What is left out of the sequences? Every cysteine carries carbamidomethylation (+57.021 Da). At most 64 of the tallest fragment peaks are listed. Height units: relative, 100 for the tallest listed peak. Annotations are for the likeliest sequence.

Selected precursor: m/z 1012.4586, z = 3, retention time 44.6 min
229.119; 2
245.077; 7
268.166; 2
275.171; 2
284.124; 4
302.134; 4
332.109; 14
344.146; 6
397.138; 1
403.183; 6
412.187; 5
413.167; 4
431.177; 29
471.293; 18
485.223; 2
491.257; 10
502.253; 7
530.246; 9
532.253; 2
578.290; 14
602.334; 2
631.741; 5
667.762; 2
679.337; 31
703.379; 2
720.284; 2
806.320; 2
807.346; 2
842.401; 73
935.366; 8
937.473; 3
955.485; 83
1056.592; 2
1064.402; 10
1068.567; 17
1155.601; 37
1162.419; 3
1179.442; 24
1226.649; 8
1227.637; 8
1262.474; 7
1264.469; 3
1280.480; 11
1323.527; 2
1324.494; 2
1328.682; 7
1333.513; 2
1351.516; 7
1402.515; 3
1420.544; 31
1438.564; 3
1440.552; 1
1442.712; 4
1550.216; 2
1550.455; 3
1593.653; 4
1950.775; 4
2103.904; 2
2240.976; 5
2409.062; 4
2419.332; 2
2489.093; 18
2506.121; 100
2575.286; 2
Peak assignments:
- 491.257: y_5
- 578.290: y_6
- 679.337: y_7
- 842.401: y_8
- 955.485: y_9
- 1068.567: y_10
- 1155.601: y_11
- 1226.649: y_12
- 1442.712: y_14
- 2103.904: y_19
- 2240.976: y_20
- 2409.062: y_22
- 2506.121: y_23
- 302.134: b_3
- 431.177: b_4
- 530.246: b_5
- 1593.653: b_14
- 937.473: y_9-H2O
- 2489.093: y_23-NH3
- 284.124: b_3-H2O
- 413.167: b_4-H2O
- 1950.775: b_18-NH3
- 403.183: a_4
- 502.253: a_5
- 229.119: int(EV)
- 245.077: int(DE)
- 332.109: int(SDE)
- 344.146: int(DEV)
- 532.253: int(PPAHE)
Ranked matches:
* VSDEVPPAHECNEEDTASIIYTSGTTGR	firm, 99%
Modified residues: only the fixed ones | Chemical formula: C125H195N35O51S | Error: +2.6 ppm | Share of listed intensity explained: 73% | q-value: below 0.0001 | Source protein: AMP-binding enzyme (FUT82_16200, A0A0B7GZZ9) | Observed mass: 3034.354 Da

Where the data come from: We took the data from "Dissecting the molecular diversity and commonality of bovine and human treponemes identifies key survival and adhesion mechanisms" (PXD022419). Sample details: organism: Treponema phagedenis; material: cell pellet. Proteolysis was carried out with trypsin. Instrument | Q Exactive.